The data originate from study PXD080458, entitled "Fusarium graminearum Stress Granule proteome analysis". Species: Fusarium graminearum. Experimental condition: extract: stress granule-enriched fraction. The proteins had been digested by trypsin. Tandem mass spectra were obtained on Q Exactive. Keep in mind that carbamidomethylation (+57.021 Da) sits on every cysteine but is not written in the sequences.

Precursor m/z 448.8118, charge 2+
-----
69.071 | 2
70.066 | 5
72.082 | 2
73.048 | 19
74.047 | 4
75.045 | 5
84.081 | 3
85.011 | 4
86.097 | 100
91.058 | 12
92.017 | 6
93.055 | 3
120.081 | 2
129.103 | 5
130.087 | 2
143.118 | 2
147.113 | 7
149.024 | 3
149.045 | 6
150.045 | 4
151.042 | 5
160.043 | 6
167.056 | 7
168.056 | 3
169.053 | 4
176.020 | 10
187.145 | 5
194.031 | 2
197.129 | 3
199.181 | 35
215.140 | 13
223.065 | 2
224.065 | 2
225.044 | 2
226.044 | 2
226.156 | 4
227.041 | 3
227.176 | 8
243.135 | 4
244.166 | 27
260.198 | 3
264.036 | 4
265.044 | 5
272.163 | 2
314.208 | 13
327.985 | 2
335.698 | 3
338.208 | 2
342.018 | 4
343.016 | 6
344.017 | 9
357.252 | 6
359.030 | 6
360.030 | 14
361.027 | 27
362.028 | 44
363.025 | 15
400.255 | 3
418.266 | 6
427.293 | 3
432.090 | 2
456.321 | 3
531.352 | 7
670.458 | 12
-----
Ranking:
1. LITLVLPK - high, 98%
Molecular formula: C44H81N9O10
Theoretical neutral mass: 895.6106 Da
Precursor mass error: -1.8 ppm
Matched intensity: 43%
Protein match: Ribosomal protein L5 C-terminal domain-containing protein (FUG_LOCUS421445, A0A2H3HU00)
Position in protein: 268-275
Protein's organism: Gibberella zeae
Residues whose order the peaks leave open: T3-L4
Peak identities:
* 70.066 = P immonium
* 72.082 = V immonium
* 84.081 = K-NH3 immonium
* 86.097 = L/I immonium
* 129.103 = y1-H2O
* 130.087 = y1-NH3
* 147.113 = y1
* 199.181 = a2
* 226.156 = y2-H2O
* 227.176 = b2
* 244.166 = y2
* 314.208 = internal TLV
* 357.252 = y3
* 427.293 = internal ITLV
* 456.321 = y4
* 670.458 = y6